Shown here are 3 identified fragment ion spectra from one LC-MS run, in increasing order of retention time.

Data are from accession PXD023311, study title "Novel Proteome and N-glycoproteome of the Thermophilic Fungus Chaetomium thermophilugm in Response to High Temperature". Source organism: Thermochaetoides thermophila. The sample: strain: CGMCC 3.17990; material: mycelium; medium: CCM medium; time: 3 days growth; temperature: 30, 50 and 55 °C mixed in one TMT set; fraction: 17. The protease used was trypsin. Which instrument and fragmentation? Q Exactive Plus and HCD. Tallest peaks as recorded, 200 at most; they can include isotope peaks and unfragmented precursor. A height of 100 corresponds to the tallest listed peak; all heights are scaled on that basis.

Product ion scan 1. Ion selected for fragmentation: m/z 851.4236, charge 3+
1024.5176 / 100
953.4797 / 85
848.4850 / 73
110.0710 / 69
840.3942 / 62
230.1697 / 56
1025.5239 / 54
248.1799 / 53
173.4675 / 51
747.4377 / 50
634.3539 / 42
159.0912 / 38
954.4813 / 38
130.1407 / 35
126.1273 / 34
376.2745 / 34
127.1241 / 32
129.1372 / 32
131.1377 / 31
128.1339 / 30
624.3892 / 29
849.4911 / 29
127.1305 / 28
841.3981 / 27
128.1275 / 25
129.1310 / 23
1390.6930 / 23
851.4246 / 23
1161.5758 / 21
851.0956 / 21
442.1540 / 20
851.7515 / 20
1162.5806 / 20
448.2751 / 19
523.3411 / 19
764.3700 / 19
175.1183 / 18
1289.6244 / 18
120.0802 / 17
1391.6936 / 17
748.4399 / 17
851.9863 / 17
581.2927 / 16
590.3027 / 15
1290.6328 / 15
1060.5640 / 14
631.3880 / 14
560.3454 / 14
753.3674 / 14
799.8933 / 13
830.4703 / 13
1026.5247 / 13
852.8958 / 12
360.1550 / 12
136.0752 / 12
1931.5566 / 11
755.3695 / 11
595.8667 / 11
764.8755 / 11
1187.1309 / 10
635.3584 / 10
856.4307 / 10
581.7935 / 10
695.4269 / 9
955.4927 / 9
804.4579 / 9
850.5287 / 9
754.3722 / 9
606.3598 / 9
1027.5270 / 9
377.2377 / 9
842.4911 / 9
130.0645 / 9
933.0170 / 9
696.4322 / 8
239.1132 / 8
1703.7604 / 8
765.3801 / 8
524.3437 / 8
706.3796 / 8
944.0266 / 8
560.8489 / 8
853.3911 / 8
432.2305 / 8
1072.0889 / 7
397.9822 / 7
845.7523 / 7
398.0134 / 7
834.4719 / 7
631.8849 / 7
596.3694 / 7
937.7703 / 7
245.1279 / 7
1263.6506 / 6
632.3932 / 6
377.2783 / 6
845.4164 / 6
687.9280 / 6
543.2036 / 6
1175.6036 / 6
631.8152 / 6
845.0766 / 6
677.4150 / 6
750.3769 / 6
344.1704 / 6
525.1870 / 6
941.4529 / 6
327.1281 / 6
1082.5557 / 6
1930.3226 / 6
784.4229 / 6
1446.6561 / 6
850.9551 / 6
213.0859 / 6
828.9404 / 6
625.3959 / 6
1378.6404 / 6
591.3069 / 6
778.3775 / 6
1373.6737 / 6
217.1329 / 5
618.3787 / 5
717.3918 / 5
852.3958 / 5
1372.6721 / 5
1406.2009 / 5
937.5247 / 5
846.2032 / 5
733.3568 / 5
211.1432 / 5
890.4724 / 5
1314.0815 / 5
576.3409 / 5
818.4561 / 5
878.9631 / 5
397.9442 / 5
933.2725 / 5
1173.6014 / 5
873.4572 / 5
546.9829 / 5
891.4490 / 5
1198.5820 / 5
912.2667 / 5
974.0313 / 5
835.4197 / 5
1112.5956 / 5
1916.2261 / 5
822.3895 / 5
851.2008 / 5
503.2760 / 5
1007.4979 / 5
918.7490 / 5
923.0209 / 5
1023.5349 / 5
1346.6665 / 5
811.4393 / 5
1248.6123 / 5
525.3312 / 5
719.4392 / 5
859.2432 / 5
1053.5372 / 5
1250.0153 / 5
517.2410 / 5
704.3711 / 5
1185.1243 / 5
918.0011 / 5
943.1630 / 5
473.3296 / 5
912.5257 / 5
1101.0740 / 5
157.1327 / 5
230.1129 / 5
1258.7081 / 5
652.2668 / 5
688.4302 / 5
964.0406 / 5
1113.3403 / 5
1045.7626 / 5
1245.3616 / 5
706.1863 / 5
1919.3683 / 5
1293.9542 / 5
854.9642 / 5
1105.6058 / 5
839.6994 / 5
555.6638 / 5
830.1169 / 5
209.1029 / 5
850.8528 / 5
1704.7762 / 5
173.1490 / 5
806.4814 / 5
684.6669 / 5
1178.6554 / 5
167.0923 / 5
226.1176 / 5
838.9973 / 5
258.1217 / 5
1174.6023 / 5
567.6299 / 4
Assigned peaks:
m/z 175.1183: y1 +R
m/z 432.2305: y3 +AW
m/z 503.2760: y4 +A
m/z 590.3027: y5 +S
m/z 753.3674: y6 +Y
m/z 840.3942: y7 +S
m/z 953.4797: y8 +L
m/z 1024.5176: y9 +A
m/z 1161.5758: y10 +H
m/z 581.2927: y10(2+)
m/z 631.8152: y11(2+) +T
m/z 1703.7604: y15
m/z 377.2377: b1 +[+229.1629]-F
m/z 448.2751: b2 +A
m/z 634.3539: b3 +W
m/z 747.4377: b4 +L
m/z 848.4850: b5 +T
m/z 1060.5640: b7 +PD
m/z 1289.6244: b9 +ND
m/z 1390.6930: b10 +T
m/z 764.3700: b11(2+) +H
m/z 799.8933: b12(2+) +A
m/z 856.4307: b13(2+) +L
m/z 344.1704: y2-NH3
m/z 822.3895: y7-H2O
m/z 1007.4979: y9-NH3
m/z 830.4703: b5-H2O
m/z 1372.6721: b10-H2O
m/z 755.3695: b11-H2O(2+)
m/z 606.3598: a3
m/z 719.4392: a4
m/z 845.0766: precursor-H2O(3+)
m/z 209.1029: HA internal
m/z 213.0859: PD internal
m/z 230.1129: SAA internal
m/z 239.1132: TH internal
m/z 258.1217: AW internal
m/z 327.1281: PDN internal
m/z 442.1540: PDND internal
m/z 543.2036: PDNDT internal
m/z 110.0710: imm. H
m/z 120.0802: imm. F
m/z 136.0752: imm. Y
m/z 159.0912: imm. W
m/z 230.1697: cleaved tag
m/z 126.1273: reporter ion
m/z 127.1241: reporter ion
m/z 127.1305: reporter ion
m/z 128.1275: reporter ion
m/z 128.1339: reporter ion
m/z 129.1310: reporter ion
m/z 129.1372: reporter ion
m/z 130.1407: reporter ion
m/z 131.1377: reporter ion
m/z 581.7935: y10(2+) 13C
m/z 591.3069: y5 13C
m/z 635.3584: b3 13C
m/z 748.4399: b4 13C
m/z 754.3722: y6 13C
m/z 764.8755: b11(2+) 13C
m/z 765.3801: b11(2+) 13C2
m/z 841.3981: y7 13C
m/z 845.4164: precursor-H2O(3+) 13C
m/z 845.7523: precursor-H2O(3+) 13C2
m/z 849.4911: b5 13C
m/z 954.4813: y8 13C
m/z 955.4927: y8 13C2
m/z 1025.5239: y9 13C
m/z 1026.5247: y9 13C2
m/z 1027.5270: y9 13C3
m/z 1162.5806: y10 13C
m/z 1290.6328: b9 13C
m/z 1373.6737: b10-H2O 13C
m/z 1391.6936: b10 13C
m/z 1704.7762: y15 13C
Putative peptide: [+229.1629]-FAWLTPDNDTHALSYSAAWR picked at isotope +1, 0.99
Backbone bonds with an ion: 16 of 19
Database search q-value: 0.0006
From protein: Putative mitochondrial outer membrane beta-barrel protein (CTHT_0046540, G0S9N6)
Neutral mass: 2551.249 Da (M+1 peak)

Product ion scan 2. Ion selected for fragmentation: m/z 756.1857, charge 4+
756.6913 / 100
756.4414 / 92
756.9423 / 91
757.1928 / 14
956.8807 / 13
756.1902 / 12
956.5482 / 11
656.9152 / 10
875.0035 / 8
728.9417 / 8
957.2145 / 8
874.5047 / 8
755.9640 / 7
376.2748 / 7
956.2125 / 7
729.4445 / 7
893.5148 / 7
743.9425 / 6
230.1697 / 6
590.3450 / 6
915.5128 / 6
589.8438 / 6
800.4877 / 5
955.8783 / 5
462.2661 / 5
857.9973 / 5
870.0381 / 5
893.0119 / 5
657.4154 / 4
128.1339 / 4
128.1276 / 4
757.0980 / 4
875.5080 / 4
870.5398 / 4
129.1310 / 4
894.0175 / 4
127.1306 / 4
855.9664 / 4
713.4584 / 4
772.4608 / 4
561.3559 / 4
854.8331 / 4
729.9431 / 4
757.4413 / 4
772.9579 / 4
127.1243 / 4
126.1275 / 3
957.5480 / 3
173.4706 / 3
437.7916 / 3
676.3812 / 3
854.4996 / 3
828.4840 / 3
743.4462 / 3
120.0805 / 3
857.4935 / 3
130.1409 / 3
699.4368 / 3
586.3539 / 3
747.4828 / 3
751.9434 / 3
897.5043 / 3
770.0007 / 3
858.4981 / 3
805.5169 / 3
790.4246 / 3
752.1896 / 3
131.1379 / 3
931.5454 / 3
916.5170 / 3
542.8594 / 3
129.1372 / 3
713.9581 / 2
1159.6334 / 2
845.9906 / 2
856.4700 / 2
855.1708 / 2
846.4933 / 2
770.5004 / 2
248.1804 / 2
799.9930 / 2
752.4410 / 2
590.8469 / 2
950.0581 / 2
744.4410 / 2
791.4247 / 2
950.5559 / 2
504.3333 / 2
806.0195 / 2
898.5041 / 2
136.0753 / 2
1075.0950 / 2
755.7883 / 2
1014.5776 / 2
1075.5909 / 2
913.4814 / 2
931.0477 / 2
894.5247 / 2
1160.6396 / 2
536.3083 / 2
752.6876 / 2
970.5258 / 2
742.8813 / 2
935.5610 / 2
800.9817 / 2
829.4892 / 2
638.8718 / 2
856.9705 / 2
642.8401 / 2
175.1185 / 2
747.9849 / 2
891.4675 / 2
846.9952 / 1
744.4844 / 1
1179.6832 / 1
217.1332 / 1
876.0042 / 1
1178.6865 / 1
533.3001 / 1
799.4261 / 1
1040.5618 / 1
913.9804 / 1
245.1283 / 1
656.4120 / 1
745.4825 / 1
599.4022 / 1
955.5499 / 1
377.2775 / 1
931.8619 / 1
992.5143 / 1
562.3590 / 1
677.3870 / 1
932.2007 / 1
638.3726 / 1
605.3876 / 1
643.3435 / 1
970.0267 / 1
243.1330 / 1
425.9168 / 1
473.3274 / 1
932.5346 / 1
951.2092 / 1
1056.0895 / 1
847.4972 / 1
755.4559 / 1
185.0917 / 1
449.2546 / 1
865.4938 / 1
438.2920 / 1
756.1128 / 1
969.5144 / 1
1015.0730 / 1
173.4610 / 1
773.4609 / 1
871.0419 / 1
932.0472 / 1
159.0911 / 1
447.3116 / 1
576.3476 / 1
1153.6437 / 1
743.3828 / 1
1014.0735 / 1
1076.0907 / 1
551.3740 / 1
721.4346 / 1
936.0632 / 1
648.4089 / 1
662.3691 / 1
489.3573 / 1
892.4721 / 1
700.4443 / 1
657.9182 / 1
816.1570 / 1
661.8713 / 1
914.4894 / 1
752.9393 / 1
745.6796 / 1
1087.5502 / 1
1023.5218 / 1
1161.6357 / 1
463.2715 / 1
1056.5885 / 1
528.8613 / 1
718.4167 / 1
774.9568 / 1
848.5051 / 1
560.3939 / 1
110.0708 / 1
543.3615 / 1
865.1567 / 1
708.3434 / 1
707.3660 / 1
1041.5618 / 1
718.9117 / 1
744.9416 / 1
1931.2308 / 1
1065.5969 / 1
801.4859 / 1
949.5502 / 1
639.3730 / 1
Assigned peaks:
m/z 376.2748: y1 +K[+229.1629]
m/z 489.3573: y2 +L
m/z 560.3939: y3 +A
m/z 744.4844: y5 +PS
m/z 551.3740: y6(2+) +K[+229.1629]
m/z 728.9417: y9(2+) +PEE
m/z 772.4608: y10(2+) +S
m/z 845.9906: y11(2+) +F
m/z 874.5047: y12(2+) +G
m/z 931.0477: y13(2+) +I
m/z 586.3539: b3 +[+229.1629]-GWL
m/z 699.4368: b4 +L
m/z 828.4840: b5 +E
m/z 915.5128: b6 +S
m/z 1159.6334: b8 +PF
m/z 542.8594: y6-NH3(2+)
m/z 897.5043: b6-H2O
m/z 800.4877: a5
m/z 120.0805: imm. F
m/z 159.0911: imm. W
m/z 230.1697: cleaved tag
m/z 126.1275: reporter ion
m/z 127.1243: reporter ion
m/z 127.1306: reporter ion
m/z 128.1276: reporter ion
m/z 128.1339: reporter ion
m/z 129.1310: reporter ion
m/z 129.1372: reporter ion
m/z 130.1409: reporter ion
m/z 131.1379: reporter ion
m/z 377.2775: y1 13C
m/z 543.3615: y6-NH3(2+) 13C
m/z 700.4443: b4 13C
m/z 729.4445: y9(2+) 13C
m/z 729.9431: y9(2+) 13C2
m/z 745.4825: y5 13C
m/z 772.9579: y10(2+) 13C
m/z 773.4609: y10(2+) 13C2
m/z 801.4859: a5 13C
m/z 829.4892: b5 13C
m/z 846.4933: y11(2+) 13C
m/z 846.9952: y11(2+) 13C2
m/z 847.4972: y11(2+) 13C3
m/z 875.0035: y12(2+) 13C
m/z 875.5080: y12(2+) 13C2
m/z 876.0042: y12(2+) 13C3
m/z 898.5041: b6-H2O 13C
m/z 916.5170: b6 13C
m/z 931.5454: y13(2+) 13C
m/z 932.0472: y13(2+) 13C2
m/z 1160.6396: b8 13C
m/z 1161.6357: b8 13C2
Putative peptide: [+229.1629]-GWLLESPFIGFSPEEK[+229.1629]PSALK[+229.1629] picked at isotope +2, 0.99
Backbone bonds with an ion: 14 of 20
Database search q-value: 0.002
From protein: Serine hydrolase-like protein (CTHT_0028350, G0S7J3)
Neutral mass: 3020.714 Da (M+2 peak)

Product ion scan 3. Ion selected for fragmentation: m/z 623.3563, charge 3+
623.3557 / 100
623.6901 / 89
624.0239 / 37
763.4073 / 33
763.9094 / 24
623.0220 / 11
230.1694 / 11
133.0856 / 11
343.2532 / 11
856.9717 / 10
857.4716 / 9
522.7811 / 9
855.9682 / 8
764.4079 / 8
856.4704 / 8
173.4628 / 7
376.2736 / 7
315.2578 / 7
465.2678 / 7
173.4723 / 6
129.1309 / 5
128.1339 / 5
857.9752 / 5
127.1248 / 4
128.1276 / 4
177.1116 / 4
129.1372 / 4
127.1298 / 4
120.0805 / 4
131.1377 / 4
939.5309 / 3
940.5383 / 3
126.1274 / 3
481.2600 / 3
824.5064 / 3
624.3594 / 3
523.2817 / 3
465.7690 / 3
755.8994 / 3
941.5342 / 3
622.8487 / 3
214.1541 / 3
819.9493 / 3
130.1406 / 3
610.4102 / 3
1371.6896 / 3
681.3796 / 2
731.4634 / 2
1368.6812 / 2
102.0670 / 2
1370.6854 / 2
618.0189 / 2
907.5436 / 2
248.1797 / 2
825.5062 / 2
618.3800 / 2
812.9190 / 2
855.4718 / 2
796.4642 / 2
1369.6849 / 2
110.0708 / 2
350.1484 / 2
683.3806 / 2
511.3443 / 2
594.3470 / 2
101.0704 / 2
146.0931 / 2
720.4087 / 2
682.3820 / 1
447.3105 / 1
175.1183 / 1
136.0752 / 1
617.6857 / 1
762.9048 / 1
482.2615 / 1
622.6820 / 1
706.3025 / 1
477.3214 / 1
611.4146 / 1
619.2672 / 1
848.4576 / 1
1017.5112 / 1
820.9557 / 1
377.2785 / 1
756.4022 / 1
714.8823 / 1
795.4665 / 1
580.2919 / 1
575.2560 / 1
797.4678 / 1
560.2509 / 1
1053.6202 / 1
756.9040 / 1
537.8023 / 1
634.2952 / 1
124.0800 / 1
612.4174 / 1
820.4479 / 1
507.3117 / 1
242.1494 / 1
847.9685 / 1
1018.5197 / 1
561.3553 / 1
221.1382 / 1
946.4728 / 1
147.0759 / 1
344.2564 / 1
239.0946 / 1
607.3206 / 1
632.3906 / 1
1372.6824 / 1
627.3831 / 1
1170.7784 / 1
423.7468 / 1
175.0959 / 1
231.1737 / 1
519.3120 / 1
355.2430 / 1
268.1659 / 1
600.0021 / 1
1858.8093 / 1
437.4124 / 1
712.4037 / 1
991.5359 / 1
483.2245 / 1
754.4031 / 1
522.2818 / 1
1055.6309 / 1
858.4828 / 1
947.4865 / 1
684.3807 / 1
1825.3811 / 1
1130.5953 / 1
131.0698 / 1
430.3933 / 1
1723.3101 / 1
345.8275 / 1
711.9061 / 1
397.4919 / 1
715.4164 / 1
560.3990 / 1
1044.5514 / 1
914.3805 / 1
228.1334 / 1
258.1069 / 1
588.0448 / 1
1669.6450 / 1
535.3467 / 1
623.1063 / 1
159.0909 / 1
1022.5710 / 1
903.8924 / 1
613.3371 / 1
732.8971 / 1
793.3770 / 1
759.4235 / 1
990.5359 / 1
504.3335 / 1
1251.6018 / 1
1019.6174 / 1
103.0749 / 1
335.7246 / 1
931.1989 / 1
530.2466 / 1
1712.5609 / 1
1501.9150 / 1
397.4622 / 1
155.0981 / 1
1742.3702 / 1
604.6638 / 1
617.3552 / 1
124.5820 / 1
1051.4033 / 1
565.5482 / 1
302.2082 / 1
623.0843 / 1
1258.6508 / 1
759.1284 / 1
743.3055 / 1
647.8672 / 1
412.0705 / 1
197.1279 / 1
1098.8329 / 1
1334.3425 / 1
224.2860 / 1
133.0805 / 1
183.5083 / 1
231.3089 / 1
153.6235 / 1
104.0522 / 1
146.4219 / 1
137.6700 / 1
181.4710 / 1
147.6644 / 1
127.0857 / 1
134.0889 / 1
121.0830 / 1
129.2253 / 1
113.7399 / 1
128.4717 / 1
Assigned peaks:
m/z 376.2736: y1 +K[+229.1629]
m/z 507.3117: y2 +M
m/z 594.3470: y3 +S
m/z 681.3796: y4 +S
m/z 907.5436: y6 +II
m/z 1044.5514: y7 +D[+21.9819]
m/z 522.7811: y7(2+)
m/z 580.2919: y8(2+) +D
m/z 1258.6508: y9 +V
m/z 714.8823: y11(2+) +AV
m/z 763.4073: y12(2+) +P
m/z 343.2532: b1 +[+229.1629]-I
m/z 511.3443: b3 +PA
m/z 610.4102: b4 +V
m/z 824.5064: b6 +VD
m/z 754.4031: y12-H2O(2+)
m/z 315.2578: a1
m/z 617.3552: precursor-H2O(3+)
m/z 617.6857: precursor-NH3(3+)
m/z 623.3557: precursor(3+)
m/z 268.1659: PAV internal
m/z 482.2615: PAVVD internal
m/z 619.2672: PAVVDD[+21.9819] internal
m/z 104.0522: imm. M
m/z 230.1694: cleaved tag
m/z 126.1274: reporter ion
m/z 127.1248: reporter ion
m/z 127.1298: reporter ion
m/z 128.1276: reporter ion
m/z 128.1339: reporter ion
m/z 129.1309: reporter ion
m/z 129.1372: reporter ion
m/z 130.1406: reporter ion
m/z 131.1377: reporter ion
m/z 231.1737: cleaved tag 13C
m/z 344.2564: b1 13C
m/z 377.2785: y1 13C
m/z 523.2817: y7(2+) 13C
m/z 611.4146: b4 13C
m/z 618.0189: precursor-NH3(3+) 13C
m/z 623.6901: precursor(3+) 13C
m/z 624.0239: precursor(3+) 13C2
m/z 624.3594: precursor(3+) 13C3
m/z 682.3820: y4 13C
m/z 763.9094: y12(2+) 13C
m/z 764.4079: y12(2+) 13C2
m/z 825.5062: b6 13C
Putative peptide: [+229.1629]-IPAVVDDIISSMK[+229.1629] with a sodium ion in place of a proton (+21.982 Da) (unlocalised), 0.90
From protein: Putative GTPase-activating protein (CTHT_0009520, G0S0C4)
Neutral mass: 1867.047 Da